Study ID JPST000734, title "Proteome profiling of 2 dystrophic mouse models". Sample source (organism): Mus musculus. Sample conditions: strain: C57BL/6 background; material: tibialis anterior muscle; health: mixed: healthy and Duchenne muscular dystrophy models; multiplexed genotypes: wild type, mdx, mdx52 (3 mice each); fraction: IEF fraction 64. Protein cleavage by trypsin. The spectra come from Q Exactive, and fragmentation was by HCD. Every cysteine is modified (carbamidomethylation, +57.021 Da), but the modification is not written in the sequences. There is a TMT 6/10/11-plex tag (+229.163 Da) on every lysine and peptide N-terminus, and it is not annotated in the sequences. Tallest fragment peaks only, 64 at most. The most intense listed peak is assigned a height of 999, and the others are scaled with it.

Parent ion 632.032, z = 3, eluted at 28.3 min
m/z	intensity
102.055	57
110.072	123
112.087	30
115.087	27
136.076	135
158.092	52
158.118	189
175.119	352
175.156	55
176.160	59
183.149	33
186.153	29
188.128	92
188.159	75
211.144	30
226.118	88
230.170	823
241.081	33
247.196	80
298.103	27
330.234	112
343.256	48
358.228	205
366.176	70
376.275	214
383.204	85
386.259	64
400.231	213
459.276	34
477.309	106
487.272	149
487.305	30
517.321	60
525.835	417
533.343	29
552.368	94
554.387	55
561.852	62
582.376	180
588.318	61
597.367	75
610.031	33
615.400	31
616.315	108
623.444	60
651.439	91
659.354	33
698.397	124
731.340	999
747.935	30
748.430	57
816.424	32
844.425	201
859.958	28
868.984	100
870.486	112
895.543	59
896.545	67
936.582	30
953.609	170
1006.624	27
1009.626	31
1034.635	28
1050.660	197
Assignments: 175.119 [y1] | 400.231 [y3] | 953.609 [y6] | 477.309 [y6++] | 1050.660 [y7] | 525.835 [y7++] | 582.376 [y8++] | 358.228 [b1] | 487.272 [b2] | 616.315 [b3] | 731.340 [b4] | 844.425 [b5] | 698.397 [b8++] | 747.935 [b9++] | 158.092 [y1-NH3] | 383.204 [y3-NH3] | 936.582 [y6-NH3] | 517.321 [y7-NH3++] | 330.234 [a1] | 459.276 [a2] | 588.318 [a3] | 183.149 [internal-IP-CO] | 211.144 [internal-IP] | 226.118 [internal-PQ] | 552.368 [internal-PPK] | 554.387 [internal-PKV] | 651.439 [internal-PPKV] | 102.055 [Imm-E] | 112.087 [Imm-R-NH3] | 230.170 [whole tag]
What it could be:
- QEEDIPPKVPQR (prob. 99%)
Modified residues: only the fixed ones | Molecular formula: C78[13C]8H142N20[15N]2O25 | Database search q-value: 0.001 | Protein match: Traf2 and NCK-interacting protein kinase (Tnik, P83510) | Protein positions: 635-646 | Protein's organism: Mus musculus